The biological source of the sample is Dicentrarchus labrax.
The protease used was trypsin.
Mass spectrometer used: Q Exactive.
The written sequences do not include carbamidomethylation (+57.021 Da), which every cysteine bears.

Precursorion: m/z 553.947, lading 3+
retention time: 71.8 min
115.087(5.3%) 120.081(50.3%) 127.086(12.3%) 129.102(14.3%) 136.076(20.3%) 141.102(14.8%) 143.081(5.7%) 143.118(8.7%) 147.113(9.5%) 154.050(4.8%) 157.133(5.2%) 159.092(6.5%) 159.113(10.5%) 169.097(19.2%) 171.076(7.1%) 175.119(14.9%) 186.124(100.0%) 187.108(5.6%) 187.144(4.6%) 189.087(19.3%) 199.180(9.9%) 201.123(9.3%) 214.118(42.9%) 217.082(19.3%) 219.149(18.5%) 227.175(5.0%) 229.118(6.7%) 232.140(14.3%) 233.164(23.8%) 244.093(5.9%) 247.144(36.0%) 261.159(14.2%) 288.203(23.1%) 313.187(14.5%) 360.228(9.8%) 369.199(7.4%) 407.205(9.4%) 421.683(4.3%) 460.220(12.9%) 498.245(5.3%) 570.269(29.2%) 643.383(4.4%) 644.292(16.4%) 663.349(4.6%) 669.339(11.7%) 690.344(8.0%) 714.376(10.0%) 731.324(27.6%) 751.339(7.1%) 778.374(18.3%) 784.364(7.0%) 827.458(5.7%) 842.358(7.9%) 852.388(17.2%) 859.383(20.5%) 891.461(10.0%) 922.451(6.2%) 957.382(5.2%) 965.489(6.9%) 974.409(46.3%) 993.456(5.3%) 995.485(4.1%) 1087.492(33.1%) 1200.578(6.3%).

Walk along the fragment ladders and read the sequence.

The precursor's neutral mass is 1658.819 Da, given m/z 553.947 and charge 3+.

y ions in order from the C-terminus, measured from water plus a proton (19.018):
y1 175.119: +156.101 = R
y2 232.140: +57.021 = G
y3 369.199: +137.059 = H
y(n) 644.292: +275.093 = a gap (could be M(+15.99) + Q, in either order)
y(n) 731.324: +87.032 = S
y(n) 859.383: +128.059 = Q
y(n) 974.409: +115.026 = D
y(n) 1087.492: +113.083 = L/I
y(n) 1200.578: +113.086 = L/I
Gap from the last y ion to MH+: 459.25 = an unassigned stretch

Starting from a proton (1.007), the b series reads from the N-terminus:
b2 214.118: +213.111 = a gap (could be G + R, or N + V, in either order)
b3 313.187: +99.069 = V

Joining the ladders at b 313.187 and y 1200.578: 147.07 = F

These steps get as far as (213.111 Da)VFLLDQS(275.093 Da)HGR, leaving the gaps open. L is written for L/I.

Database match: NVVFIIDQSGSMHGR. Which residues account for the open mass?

NV weighs 213.111, for the gap of 213.111.
GSM weighs 275.094, for the gap of 275.093.
The peptide's calculated mass is 1658.820 Da.

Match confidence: 99%
Matched peaks: {"175.12": "y1+", "232.14": "y2+", "369.20": "y3+", "644.29": "y6+", "731.32": "y7+", "859.38": "y8+", "974.41": "y9+", "1087.49": "y10+", "1200.58": "y11+", "214.12": "b2+", "313.19": "b3+", "842.36": "y8-NH3+", "421.68": "y8-NH3++", "957.38": "y9-NH3+", "186.12": "a2+", "199.18": "int. II-CO", "201.12": "int. ID-CO", "219.15": "int. VF-CO", "227.18": "int. II", "229.12": "int. ID", "233.16": "int. FI-CO", "244.09": "int. DQ", "247.14": "int. VF", "261.16": "int. FI", "360.23": "int. VFI", "120.08": "imm. F"}